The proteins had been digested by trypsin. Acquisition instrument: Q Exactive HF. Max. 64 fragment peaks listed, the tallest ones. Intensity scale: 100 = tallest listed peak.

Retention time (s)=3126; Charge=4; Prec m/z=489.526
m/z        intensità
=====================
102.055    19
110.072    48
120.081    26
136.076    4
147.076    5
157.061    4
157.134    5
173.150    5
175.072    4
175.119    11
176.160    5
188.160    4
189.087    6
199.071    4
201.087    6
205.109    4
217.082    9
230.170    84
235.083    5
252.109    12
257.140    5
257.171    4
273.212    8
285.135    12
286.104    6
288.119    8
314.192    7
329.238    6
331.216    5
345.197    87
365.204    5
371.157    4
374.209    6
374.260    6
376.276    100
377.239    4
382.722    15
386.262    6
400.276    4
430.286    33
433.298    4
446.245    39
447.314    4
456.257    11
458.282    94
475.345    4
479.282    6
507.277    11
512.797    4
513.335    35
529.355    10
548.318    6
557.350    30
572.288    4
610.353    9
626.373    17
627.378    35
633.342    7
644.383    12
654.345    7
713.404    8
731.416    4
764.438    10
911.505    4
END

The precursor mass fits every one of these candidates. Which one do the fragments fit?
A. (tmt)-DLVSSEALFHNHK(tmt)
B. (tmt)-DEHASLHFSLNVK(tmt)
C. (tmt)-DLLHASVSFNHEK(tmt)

Choose A, (tmt)-DLVSSEALFHNHK(tmt).

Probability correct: 99%
Identified fragments: E immonium at 102.06; H immonium at 110.07; F immonium at 120.08; internal-SS-CO at 147.08; internal-SS-H2O at 157.06; internal-SS at 175.07; internal-SE-CO at 189.09; internal-SE-H2O at 199.07; internal-EA at 201.09; internal-SE at 217.08; tag ion at 230.17; internal-HN at 252.11; internal-FH-CO at 257.14; y2++ at 257.17; internal-FH at 285.14; internal-SEA at 288.12; y3++ at 314.19; b1+ at 345.20; y4-NH3++ at 374.21; y1+ at 376.28; y4++ at 382.72; a2+ at 430.29; y5++ at 456.26; b2+ at 458.28; y6++ at 512.80; y2+ at 513.34; a3+ at 529.36; y7++ at 548.32; b3+ at 557.35; y3-NH3+ at 610.35; b4-H2O+ at 626.37; y3+ at 627.38; b4+ at 644.38; b5-H2O+ at 713.40; b5+ at 731.42; y4+ at 764.44; y5+ at 911.51